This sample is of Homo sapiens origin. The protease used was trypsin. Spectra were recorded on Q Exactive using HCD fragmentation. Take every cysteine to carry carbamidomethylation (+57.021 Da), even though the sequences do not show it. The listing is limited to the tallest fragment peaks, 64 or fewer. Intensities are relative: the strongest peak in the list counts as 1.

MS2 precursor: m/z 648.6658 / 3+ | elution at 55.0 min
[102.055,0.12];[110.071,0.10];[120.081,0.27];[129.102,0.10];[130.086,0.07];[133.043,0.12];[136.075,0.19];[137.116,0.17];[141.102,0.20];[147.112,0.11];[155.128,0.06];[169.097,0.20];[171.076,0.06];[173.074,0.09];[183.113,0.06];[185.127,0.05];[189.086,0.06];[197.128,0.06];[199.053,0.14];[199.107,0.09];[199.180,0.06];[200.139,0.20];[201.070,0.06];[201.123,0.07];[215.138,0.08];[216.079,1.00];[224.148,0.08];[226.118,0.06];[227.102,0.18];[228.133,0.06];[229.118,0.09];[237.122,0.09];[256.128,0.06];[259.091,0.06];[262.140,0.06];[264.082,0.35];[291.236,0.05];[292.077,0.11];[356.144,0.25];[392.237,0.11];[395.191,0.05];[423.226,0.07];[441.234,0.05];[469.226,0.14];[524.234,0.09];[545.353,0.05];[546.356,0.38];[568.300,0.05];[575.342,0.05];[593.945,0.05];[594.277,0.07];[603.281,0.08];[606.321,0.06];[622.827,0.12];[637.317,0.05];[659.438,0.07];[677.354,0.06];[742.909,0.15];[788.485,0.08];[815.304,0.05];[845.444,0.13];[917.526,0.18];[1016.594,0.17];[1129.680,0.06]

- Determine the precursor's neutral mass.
  1942.976 Da; that is (m/z − 1.00728) times 3.

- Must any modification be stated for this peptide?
  Yes. The peptide carries the following: a heavy SILAC label on K16 and a heavy SILAC label on K17.

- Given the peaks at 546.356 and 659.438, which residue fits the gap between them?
  The residue matching the gap of 113.082 is leucine or isoleucine (L/I), residue mass 113.084.

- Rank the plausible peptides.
  CMPAPEEIVEELPASK[Label:13C(6)15N(2)]K[Label:13C(6)15N(2)], 0.99

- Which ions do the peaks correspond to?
  546.356 y5 | 264.082 a2 | 356.144 internal-PEE | 917.526 y8 | 1016.594 y9 | 137.116 y1-H2O | 742.909 y13++ | 469.226 internal-PEEI | 102.055 imm(E) | 133.043 a1 | 292.077 b2 | 392.237 internal-PASK[Label:13C(6)15N(2)] | 524.234 internal-PAPEE | 788.485 y7 | 659.438 y6 | 1129.680 y10 | 155.128 y1 | 256.128 internal-PAS | 637.317 internal-PAPEEI | 395.191 internal-PAPE | 291.236 y2 | 815.304 b7 | 568.300 internal-PEEIV